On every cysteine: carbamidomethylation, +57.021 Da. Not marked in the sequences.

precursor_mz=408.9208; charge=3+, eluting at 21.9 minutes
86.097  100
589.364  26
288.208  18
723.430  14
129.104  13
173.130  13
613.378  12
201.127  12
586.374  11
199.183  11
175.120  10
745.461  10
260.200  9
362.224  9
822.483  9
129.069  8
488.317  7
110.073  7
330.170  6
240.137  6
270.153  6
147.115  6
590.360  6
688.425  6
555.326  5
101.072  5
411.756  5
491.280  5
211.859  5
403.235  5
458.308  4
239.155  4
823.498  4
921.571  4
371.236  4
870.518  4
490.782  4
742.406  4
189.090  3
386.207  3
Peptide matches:
- IIQKEPIDLR, 99%
Molecular formula: C55H97N15O16 | Theoretical neutral mass: 1223.7238 Da | Precursor mass error: +13.7 ppm | Intensity explained: 46% | Bond coverage: 6 of 9 | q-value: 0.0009
Fragment assignments:
86.097  100 (imm(L/I))
589.364  26 (none)
288.208  18 (y2)
723.430  14 (none)
129.104  13 (none)
173.130  13 (none)
613.378  12 (y5)
201.127  12 (none)
586.374  11 (none)
199.183  11 (a2)
175.120  10 (y1)
745.461  10 (none)
260.200  9 (none)
362.224  9 (none)
822.483  9 (none)
129.069  8 (none)
488.317  7 (none)
110.073  7 (none)
330.170  6 (none)
240.137  6 (none)
270.153  6 (none)
147.115  6 (none)
590.360  6 (none)
688.425  6 (none)
555.326  5 (none)
101.072  5 (imm(Q))
411.756  5 (b7 2+)
491.280  5 (y8-NH3 2+)
211.859  5 (none)
403.235  5 (y3)
458.308  4 (none)
239.155  4 (none)
823.498  4 (none)
921.571  4 (none)
371.236  4 (none)
870.518  4 (y7)
490.782  4 (y8-H2O 2+)
742.406  4 (y6)
189.090  3 (none)
386.207  3 (y3-NH3)

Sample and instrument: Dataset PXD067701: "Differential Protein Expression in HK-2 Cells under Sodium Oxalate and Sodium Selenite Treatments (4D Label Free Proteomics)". This one is from Homo sapiens. Recorded for this sample: strain: HK-2; material: cells. The enzyme used for digestion was trypsin. Fragmentation: HCD; instrument: Q Exactive.